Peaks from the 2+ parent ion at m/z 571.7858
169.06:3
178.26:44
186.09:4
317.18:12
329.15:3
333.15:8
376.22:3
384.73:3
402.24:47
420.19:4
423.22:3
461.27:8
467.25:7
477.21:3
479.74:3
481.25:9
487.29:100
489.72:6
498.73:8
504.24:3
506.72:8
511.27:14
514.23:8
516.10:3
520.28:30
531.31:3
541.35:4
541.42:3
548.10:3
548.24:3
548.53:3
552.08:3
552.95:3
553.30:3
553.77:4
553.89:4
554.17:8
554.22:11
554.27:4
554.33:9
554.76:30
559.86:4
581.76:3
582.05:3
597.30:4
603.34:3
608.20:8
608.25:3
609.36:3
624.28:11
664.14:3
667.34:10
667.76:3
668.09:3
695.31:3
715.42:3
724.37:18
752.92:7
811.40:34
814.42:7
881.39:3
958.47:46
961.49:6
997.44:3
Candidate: GQFSGFPFEK-(-0.98)
Probability correct: 90%
Modifications: amidation on the C-terminus | Elemental formula: C55H75N13O14 | Calculated mass: 1141.5556 Da | Matched intensity: 6% | Backbone bonds with an ion: 6 of 9 | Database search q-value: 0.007 | Taxon: Homo sapiens
Peak assignments: 186.09 [b2], 333.15 [b3], 420.19 [b4], 477.21 [b5], 624.28 [b6], 997.44 [b9], 169.06 [b2-NH3]

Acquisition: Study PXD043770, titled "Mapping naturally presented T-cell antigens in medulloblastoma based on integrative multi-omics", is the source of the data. Organism: Homo sapiens. Experimental condition: material: brain tumor tissue; clinical group: medulloblastoma; extract: HLA class I immunoprecipitation (W6/32). No protease was added before measurement. Run on Orbitrap Fusion Lumos, fragmented with CID.